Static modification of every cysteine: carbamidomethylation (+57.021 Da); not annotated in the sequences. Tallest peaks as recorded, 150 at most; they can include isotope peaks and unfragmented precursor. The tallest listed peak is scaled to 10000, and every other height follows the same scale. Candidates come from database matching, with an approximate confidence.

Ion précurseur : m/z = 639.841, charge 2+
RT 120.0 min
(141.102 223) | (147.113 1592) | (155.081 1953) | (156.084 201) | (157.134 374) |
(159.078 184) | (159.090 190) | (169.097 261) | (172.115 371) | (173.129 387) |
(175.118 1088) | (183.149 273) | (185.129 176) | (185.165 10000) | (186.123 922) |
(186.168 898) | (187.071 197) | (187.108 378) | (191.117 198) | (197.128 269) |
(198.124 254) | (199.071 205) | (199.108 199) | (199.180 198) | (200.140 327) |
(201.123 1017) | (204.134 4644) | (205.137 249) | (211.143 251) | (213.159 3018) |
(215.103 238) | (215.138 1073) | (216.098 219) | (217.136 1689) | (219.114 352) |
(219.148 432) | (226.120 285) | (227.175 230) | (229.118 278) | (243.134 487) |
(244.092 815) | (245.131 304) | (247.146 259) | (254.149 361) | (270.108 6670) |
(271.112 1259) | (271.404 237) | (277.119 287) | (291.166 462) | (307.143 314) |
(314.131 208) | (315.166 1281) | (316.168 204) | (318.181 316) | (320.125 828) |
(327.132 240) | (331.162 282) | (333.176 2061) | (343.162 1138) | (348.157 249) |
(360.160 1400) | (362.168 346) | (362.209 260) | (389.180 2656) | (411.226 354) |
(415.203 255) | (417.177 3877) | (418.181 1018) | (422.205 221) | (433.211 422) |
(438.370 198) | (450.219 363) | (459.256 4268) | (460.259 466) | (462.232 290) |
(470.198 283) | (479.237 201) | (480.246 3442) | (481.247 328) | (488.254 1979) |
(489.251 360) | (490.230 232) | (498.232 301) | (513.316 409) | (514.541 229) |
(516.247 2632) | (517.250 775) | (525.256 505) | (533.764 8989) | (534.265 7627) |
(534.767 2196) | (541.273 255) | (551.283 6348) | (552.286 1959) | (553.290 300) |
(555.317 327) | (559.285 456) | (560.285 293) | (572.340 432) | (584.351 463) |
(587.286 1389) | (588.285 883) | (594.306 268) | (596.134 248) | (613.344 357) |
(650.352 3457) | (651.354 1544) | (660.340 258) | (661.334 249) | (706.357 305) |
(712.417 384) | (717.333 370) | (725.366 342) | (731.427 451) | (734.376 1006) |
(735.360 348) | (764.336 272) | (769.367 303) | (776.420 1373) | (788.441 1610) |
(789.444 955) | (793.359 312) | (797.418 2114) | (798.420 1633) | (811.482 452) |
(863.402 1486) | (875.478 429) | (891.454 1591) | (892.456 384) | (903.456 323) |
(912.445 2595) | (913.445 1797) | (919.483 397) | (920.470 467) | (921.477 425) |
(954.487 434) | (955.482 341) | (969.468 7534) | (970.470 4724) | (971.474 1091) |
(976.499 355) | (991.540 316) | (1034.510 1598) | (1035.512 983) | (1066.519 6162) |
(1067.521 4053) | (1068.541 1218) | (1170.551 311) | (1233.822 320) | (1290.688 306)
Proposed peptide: LVPGDFVAFEGK
Reliability: almost certain
Mods: none
Elemental formula: C61H91N13O17
Backbone bonds with an ion: 10 of 11
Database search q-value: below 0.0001
Organism: Bdellovibrio bacteriovorus
Order not fixed by the main ion series: L1-V2
Peak identities: 185.165 is a2 | 533.764 is y10++ | 534.265 is y10++ isotope | 969.468 is y9 | 270.108 is internal-PGD | 551.283 is y5 | 1066.519 is y10 | 970.470 is y9 isotope | 204.134 is y2 | 1067.521 is y10 isotope | 417.177 is internal-PGDF | 650.352 is y6 | 480.246 is y4 | 213.159 is b2 | 516.247 is internal-PGDFV | 912.445 is y8 | 534.767 is y10++ 2nd isotope | 797.418 is y7 | 333.176 is y3 | 552.286 is y5 isotope | 155.081 is internal-PG | 913.445 is y8 isotope | 798.420 is y7 isotope | 147.113 is y1 | 651.354 is y6 isotope | 587.286 is internal-PGDFVA | 315.166 is y3-H2O | 271.112 is internal-PGD isotope | 971.474 is y9 2nd isotope | 418.181 is internal-PGDF isotope | 186.123 is y2-H2O | 186.168 is a2 isotope | 588.285 is internal-PGDFVA isotope | 320.125 is internal-GDF | 517.250 is internal-PGDFV isotope | 219.148 is internal-FV-CO | 433.211 is internal-DFVA | 187.108 is y2-NH3 | 254.149 is internal-VPG | 219.114 is internal-AF | 362.168 is internal-DFV | 481.247 is y4 isotope | 318.181 is internal-FVA | 553.290 is y5 2nd isotope | 462.232 is y4-H2O | 277.119 is internal-FE | 197.128 is internal-VP | 247.146 is internal-FV | 205.137 is y2 isotope | 348.157 is internal-AFE | 316.168 is y3-H2O isotope | 156.084 is internal-PG isotope | 191.117 is internal-AF-CO | 187.071 is internal-EG | 159.078 is internal-EG-CO

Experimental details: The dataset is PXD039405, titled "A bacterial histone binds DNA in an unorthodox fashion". Conditions of this sample: organism: Bdellovibrio bacteriovorus; material: cells; extract: whole cell extract; method: Q Exactive, HCD, 120 min gradient. Peptides were generated by digestion with trypsin. Dissociation method: HCD.